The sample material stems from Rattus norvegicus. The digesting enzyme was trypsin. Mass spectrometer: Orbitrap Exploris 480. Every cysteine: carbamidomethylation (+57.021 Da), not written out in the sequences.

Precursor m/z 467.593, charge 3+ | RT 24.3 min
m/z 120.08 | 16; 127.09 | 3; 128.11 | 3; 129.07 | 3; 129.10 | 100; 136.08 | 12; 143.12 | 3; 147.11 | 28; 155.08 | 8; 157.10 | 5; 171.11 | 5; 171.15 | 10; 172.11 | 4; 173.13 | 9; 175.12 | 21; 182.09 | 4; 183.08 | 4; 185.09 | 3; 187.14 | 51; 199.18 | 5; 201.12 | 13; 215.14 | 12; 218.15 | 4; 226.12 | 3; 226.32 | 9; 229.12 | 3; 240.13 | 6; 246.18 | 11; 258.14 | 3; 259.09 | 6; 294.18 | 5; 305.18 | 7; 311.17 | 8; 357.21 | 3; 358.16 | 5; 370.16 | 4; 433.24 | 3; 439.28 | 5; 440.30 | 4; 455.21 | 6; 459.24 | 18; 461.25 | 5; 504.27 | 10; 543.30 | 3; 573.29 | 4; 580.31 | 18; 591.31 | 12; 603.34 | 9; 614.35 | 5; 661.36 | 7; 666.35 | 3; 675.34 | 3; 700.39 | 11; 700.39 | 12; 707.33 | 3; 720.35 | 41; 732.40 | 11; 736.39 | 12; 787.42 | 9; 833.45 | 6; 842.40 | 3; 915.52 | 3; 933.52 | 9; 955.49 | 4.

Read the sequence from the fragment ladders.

With m/z 467.593 and charge 3+, the precursor has a neutral mass of 1399.757 Da.

y ladder, starting at 19.018 for water plus a proton, read from the C-terminus:
y1 147.11: +128.09 = K
y2 246.18: +99.07 = V
y4 504.27: +258.09 = tentatively E + E
y5 603.34: +99.07 = V
y6 700.39: +97.05 = P
y7 787.42: +87.03 = S
y8 915.52: +128.10 = K
The whole peptide (MH+) lies 485.24 above the last y ion, matching a gap (residues unknown)

b series, N-terminal residue first, counted from a proton (1.007):
b2 258.14: +257.13 = tentatively A + W, or E + K, or R + T, order unknown
b? 614.35: +356.21 = a gap (residues unknown)

Across the two ladders, b 258.14 to the complement of y 915.52: 228.11 = tentatively D + L/I, or E + V, or M + P, order unknown

Reading, N- to C-terminus: [257.13][228.11]KSPV[258.09]VK (unresolved stretches are given as masses).

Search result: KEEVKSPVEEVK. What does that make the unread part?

257.13 Da is KE, whose residues add up to 257.138.
228.11 Da is EV, whose residues add up to 228.111.
258.09 Da is EE, whose residues add up to 258.085.
The peptide's calculated mass is 1399.756 Da.

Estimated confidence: 99%
Peaks accounted for: 147.11: y1+ +K; 246.18: y2+ +V; 504.27: y4+ +EE; 603.34: y5+ +V; 700.39: y6+ +P; 787.42: y7+ +S; 915.52: y8+ +K; 258.14: b2+ +KE; 614.35: b5+ +EVK; 129.10: y1-H2O+; 357.21: y3-H2O+; 240.13: b2-H2O+; 370.16: b3-NH3+; 185.09: b3-H2O++
Apparently also in the isolation window: VTASLAQSR [z=2] - 175.12: y1+; 201.12: b2+; 461.25: y4+; 661.36: y6+; 732.40: y7+; 833.45: y8+